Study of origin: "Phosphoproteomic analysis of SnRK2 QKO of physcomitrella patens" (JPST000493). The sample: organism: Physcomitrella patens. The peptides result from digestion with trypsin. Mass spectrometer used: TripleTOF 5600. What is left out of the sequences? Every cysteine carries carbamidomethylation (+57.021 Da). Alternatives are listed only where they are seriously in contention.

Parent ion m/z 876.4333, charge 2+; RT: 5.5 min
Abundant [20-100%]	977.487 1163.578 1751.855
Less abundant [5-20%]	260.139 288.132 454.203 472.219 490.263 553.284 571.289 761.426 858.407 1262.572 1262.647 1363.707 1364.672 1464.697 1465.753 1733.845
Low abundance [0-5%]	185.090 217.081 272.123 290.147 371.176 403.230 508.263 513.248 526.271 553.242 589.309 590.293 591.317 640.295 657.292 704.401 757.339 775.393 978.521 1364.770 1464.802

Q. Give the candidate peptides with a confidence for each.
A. TWTTVWTDGLTSLDR, probability 99%

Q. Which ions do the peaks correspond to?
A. [(260.139, "a_2"), (288.132, "b_2"), (290.147, "y_2"), (371.176, "b_3-H2O"), (403.230, "y_3"), (472.219, "b_4-H2O"), (490.263, "y_4"), (571.289, "b_5-H2O"), (589.309, "b_5"), (591.317, "y_5"), (704.401, "y_6"), (761.426, "y_7"), (775.393, "b_6"), (858.407, "b_7-H2O"), (977.487, "y_9"), (1163.578, "y_10"), (1262.647, "y_11"), (1363.707, "y_12")]

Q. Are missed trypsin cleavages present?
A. Missed sites: 0.